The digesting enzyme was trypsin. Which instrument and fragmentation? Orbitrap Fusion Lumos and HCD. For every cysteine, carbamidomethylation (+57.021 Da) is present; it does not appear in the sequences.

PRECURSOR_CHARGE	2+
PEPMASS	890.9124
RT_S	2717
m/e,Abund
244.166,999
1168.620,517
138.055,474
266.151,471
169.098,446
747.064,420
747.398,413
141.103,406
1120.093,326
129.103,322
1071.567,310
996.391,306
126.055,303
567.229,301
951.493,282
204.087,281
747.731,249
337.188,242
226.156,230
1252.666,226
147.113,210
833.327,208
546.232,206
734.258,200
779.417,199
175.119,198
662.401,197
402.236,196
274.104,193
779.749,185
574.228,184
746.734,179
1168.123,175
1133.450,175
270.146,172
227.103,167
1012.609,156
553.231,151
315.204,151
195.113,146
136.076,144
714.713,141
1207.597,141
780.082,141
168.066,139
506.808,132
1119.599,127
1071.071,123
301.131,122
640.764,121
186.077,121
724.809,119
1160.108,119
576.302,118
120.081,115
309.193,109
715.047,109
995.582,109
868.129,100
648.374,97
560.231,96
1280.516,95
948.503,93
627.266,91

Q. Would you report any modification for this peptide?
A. Nope.

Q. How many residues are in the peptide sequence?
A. A total of 15 residues.

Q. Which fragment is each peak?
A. 147.11 is y1, 244.17 is y2, 315.20 is y3, 402.24 is y4, 648.37 is y6, 948.50 is y8, 1207.60 is y10, 274.10 is b3, 574.23 is b5, 734.26 is b6, 833.33 is b7, 996.39 is b8, 1133.45 is b9, 567.23 is b9^2+, 1280.52 is b10, 640.76 is b10^2+, 129.10 is y1-H2O, 226.16 is y2-H2O, 724.81 is b12-H2O^2+, 546.23 is a5, 560.23 is internal-YHCV, 120.08 is F immonium, 136.08 is Y immonium

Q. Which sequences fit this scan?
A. SGEYHCVYHFVSAPK - 99%

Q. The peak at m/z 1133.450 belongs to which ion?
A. Assignment for m/z 1133.450: b9, i.e. the first 9 residues (SGEYHCVYH), charge 1+.

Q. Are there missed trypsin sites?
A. Zero.

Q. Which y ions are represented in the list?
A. y1, y2, y3, y4, y6, y8 and y10.

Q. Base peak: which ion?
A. Peak m/z 244.166 -> y2: the last 2 residues (PK), charge 1+.